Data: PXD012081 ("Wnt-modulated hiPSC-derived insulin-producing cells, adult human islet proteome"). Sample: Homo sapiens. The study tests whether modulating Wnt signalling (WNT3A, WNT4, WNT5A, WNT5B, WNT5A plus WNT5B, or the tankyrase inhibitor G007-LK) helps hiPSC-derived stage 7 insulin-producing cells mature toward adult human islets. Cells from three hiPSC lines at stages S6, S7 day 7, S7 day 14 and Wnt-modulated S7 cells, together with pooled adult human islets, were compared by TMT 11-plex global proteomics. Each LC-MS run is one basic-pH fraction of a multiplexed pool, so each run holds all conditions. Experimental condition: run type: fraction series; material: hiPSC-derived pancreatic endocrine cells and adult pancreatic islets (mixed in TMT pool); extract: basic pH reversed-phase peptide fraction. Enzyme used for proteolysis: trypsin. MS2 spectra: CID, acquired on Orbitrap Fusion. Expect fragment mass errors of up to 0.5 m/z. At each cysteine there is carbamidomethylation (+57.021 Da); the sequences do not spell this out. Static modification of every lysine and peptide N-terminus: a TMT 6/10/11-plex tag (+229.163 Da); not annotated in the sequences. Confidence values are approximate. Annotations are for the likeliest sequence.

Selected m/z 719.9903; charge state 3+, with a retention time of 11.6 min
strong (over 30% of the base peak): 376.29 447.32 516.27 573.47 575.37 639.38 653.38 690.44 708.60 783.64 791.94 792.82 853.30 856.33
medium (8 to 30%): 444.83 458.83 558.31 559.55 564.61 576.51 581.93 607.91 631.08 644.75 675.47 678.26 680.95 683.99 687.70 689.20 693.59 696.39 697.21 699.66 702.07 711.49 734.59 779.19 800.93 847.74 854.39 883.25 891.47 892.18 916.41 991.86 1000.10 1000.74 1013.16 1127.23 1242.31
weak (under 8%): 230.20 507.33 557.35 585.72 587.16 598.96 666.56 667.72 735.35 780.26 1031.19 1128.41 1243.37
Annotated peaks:
690.44  y4
575.37  y3
573.47  b7^2
516.27  b6^2
653.38  b8^2
856.33  b11^2
447.32  y2
853.30  y5
376.29  y1
779.19  b4
558.31  y3-NH3
678.26  b3
892.18  b12^2
916.41  b5
458.83  b5^2
576.51  y3 13C
854.39  y5 13C
780.26  b4 13C
557.35  y3-H2O
Match: CCQTHDNCYDQAK, 99%
Modifications: only the fixed ones
Chemical formula: C81[13C]8H138N24[15N]2O30S3
Precursor error: +2.2 ppm
Share of listed intensity explained: 47%
Source protein: Phospholipase A2 (PLA2G1B, P04054)
Organism: Homo sapiens
Neutral mass: 2156.949 Da